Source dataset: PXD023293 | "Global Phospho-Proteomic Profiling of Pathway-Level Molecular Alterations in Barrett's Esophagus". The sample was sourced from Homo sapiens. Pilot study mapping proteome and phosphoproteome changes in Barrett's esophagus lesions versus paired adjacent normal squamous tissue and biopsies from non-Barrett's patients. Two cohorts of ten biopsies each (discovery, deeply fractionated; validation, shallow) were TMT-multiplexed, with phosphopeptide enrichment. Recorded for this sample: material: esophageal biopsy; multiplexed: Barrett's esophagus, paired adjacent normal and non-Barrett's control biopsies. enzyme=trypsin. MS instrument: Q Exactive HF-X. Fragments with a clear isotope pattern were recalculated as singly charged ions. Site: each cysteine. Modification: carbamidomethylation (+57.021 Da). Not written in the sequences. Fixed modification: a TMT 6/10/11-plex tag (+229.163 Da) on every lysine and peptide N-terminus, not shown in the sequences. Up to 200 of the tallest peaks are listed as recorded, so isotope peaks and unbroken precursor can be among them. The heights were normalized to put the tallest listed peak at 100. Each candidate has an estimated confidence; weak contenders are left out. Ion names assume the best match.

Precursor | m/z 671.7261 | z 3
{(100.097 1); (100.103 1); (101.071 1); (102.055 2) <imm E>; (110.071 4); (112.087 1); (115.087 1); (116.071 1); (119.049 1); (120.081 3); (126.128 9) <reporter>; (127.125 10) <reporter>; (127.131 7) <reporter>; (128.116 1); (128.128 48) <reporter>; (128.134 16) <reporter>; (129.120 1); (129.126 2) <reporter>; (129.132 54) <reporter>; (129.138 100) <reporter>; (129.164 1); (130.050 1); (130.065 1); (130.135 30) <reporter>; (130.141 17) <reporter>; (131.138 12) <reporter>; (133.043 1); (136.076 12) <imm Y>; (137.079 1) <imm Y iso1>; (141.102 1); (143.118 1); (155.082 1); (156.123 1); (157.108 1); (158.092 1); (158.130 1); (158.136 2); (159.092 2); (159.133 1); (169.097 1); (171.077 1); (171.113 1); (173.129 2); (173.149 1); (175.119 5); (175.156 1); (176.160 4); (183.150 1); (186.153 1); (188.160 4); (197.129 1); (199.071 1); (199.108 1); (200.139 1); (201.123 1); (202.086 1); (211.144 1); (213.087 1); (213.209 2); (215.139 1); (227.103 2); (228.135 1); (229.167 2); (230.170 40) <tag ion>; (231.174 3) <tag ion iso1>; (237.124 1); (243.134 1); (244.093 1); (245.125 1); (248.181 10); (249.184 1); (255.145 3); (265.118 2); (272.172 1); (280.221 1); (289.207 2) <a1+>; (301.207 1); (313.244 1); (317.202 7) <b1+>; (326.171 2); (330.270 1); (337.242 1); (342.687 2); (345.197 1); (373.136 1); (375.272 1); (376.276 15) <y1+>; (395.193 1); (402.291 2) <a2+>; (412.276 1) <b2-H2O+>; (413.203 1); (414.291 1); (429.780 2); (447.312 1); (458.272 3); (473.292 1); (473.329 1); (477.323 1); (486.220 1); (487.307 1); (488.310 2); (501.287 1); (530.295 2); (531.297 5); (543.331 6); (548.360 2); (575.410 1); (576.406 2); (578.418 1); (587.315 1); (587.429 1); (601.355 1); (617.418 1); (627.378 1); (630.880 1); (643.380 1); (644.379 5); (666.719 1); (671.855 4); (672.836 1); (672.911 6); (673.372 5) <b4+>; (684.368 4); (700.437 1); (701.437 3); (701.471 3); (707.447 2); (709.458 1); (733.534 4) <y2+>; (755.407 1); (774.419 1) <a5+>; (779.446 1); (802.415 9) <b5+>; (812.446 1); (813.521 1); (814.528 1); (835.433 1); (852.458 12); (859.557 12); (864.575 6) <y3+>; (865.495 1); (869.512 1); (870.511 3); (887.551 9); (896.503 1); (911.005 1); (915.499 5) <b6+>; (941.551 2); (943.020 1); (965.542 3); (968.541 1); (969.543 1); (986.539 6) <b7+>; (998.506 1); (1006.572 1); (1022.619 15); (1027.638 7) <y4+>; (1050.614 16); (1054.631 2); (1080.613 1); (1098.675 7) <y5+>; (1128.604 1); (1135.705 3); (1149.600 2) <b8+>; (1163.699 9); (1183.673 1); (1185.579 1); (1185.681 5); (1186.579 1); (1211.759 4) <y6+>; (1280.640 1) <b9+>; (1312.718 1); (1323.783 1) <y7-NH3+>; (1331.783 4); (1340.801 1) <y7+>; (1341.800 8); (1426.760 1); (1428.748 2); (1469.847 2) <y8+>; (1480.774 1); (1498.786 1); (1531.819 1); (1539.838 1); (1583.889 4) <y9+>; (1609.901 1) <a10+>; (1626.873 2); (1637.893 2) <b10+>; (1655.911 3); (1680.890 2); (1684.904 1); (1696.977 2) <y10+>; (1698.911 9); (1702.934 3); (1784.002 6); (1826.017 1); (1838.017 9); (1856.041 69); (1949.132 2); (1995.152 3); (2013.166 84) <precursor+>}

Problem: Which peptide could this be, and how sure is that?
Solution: SLNEELAYMKK
Confidence: 0.99
Could also be: -

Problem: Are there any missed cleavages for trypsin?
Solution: 1, on the C-terminal side of K10.